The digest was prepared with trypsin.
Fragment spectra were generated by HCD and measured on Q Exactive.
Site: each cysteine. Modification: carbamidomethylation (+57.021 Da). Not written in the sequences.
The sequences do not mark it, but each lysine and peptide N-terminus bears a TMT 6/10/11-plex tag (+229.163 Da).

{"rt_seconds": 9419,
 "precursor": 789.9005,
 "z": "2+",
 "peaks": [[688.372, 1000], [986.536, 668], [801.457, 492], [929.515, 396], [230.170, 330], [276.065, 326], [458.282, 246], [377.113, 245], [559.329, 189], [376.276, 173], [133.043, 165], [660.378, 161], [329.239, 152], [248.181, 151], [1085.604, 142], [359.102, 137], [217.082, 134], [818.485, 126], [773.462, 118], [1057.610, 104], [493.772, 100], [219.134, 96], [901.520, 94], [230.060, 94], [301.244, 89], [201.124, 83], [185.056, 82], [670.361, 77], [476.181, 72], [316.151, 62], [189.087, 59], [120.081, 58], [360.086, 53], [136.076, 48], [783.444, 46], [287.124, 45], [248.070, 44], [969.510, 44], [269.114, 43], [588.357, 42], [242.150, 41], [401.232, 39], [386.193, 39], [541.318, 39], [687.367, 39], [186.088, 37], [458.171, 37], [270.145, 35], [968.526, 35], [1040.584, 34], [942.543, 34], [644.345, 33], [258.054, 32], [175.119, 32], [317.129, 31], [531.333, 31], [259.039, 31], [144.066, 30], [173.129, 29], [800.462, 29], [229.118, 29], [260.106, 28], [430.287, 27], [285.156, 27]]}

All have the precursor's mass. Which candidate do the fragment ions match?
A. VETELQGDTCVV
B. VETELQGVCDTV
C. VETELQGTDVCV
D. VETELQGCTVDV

The peptide is VETELQGVCDTV (B). Matched b and y ion counts: 7 for A, 9 for B, 7 for C and 7 for D.

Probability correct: 99%
Explained peaks: 133.043 -> C(cam) immonium, 186.088 -> int. QG, 189.087 -> int. DT-CO, 201.124 -> y2-H2O, 217.082 -> int. DT, 219.134 -> y2, 230.170 -> intact tag, 242.150 -> int. LQ, 248.070 -> int. CD-CO, 260.106 -> int. VC, 276.065 -> int. CD, 285.156 -> int. QGV, 301.244 -> a1, 316.151 -> y3-H2O, 317.129 -> int. GVC, 329.239 -> b1, 359.102 -> int. CDT-H2O, 377.113 -> int. CDT, 430.287 -> a2, 458.282 -> b2, 476.181 -> y4-H2O, 531.333 -> a3, 541.318 -> b3-H2O, 559.329 -> b3, 660.378 -> a4, 670.361 -> b4-H2O, 688.372 -> b4, 773.462 -> a5, 783.444 -> b5-H2O, 801.457 -> b5, 901.520 -> a6, 929.515 -> b6, 968.526 -> b7-H2O, 969.510 -> b7-NH3, 986.536 -> b7, 1057.610 -> a8, 1085.604 -> b8